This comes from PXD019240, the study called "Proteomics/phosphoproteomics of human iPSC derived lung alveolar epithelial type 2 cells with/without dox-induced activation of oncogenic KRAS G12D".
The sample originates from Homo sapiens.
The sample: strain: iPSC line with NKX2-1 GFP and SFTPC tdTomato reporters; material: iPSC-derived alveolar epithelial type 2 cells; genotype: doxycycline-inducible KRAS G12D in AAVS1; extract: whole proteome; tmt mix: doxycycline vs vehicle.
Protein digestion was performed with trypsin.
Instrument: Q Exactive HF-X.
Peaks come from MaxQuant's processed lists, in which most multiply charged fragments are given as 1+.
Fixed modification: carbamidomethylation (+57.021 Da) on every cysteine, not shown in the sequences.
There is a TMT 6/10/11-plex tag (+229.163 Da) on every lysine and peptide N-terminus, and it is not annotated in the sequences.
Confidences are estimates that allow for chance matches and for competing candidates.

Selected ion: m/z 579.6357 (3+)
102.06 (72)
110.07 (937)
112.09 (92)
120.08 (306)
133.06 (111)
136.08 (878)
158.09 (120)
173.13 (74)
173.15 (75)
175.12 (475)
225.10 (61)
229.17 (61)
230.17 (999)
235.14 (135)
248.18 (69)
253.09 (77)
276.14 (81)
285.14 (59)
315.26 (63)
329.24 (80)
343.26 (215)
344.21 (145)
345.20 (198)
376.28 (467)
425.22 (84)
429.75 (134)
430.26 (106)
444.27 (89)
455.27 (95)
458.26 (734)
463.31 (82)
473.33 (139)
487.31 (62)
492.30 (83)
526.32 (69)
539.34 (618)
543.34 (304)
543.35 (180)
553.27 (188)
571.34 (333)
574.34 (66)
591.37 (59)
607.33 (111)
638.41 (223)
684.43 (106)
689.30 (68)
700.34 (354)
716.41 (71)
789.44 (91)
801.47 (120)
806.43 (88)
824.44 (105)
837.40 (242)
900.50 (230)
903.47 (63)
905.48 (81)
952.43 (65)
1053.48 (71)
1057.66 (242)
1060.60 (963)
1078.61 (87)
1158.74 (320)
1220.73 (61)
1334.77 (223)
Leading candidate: NNILTDHFQYSR
Confidence: near certain, 99%
PTMs: only the fixed ones; Elemental formula: C74[13C]4H118N21[15N]O23; Bonds covered: 10 of 11; Protein: Solute carrier family 35 member E1 (SLC35E1, Q96K37); Residues: 385-396; Protein's organism: Homo sapiens; Observed mass: 1735.885 Da
Matched peaks: {"110.07": "H immonium", "112.09": "R-NH3 immonium", "120.08": "F immonium", "136.08": "Y immonium", "158.09": "y1-NH3", "175.12": "y1", "225.10": "internal-DH-CO", "230.17": "intact tag", "253.09": "internal-DH", "276.14": "internal-FQ", "285.14": "internal-HF", "344.21": "b1", "425.22": "y3", "430.26": "a2", "458.26": "b2", "543.35": "a3", "553.27": "y4", "571.34": "b3", "684.43": "b4", "700.34": "y5", "837.40": "y6", "900.50": "b6", "952.43": "y7", "1053.48": "y8"}